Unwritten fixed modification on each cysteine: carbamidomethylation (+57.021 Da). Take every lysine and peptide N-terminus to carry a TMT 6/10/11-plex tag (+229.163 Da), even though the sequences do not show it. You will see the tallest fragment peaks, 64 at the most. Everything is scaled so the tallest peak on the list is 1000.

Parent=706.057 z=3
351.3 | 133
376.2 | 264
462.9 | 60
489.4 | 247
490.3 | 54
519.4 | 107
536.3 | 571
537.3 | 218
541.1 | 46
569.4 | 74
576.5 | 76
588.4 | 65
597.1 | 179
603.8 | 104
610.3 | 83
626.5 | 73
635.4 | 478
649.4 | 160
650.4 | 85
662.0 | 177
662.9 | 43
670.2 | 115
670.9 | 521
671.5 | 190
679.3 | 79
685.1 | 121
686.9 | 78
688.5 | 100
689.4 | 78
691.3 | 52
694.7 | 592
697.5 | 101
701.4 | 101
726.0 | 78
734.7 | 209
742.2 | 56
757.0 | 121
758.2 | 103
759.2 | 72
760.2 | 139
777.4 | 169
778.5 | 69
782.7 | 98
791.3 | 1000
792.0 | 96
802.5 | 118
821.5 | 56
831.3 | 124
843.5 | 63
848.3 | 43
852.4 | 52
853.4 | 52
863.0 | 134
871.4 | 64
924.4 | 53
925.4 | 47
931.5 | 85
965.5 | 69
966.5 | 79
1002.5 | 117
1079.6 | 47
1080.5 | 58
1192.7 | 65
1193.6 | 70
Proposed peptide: YTISSALNLM(ox)QICK
Posterior probability: 99%
Other possibilities: none
Modifications: oxidation on M10
Explained intensity: 40%
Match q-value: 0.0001
Protein's organism: Homo sapiens
Neutral mass: 2115.149 Da
Residues the ladder does not order: Y1-A6
Fragment matches: 791.3 = b12 2+, 536.3 = y2, 376.2 = y1, 537.3 = y2 isotope, 734.7 = b11 2+, 597.1 = b9 2+, 777.4 = y4, 649.4 = y3, 670.2 = b10 2+, 519.4 = y6 2+, 650.4 = y3 isotope, 576.5 = y7 2+, 965.5 = b7, 778.5 = y4 isotope, 1192.7 = b9, 462.9 = y5 2+, 924.4 = y5, 852.4 = b6, 1079.6 = b8

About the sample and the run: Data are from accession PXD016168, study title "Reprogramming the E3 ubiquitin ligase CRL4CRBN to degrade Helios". Sampled organism(s): Homo sapiens. Recorded for this sample: run type: fraction series; strain: Jurkat; material: cells; health: T-cell acute lymphoblastic leukemia cell line; time: 4 hours; tmt channels: vehicle (DMSO) x3, ALV1 1 µM, ALV2 1 µM; fraction: 6. enzyme=trypsin. Peptides were fragmented with CID and the spectra were recorded on Orbitrap Fusion Lumos. Fragments were measured at unit resolution, so match them within 0.5 m/z.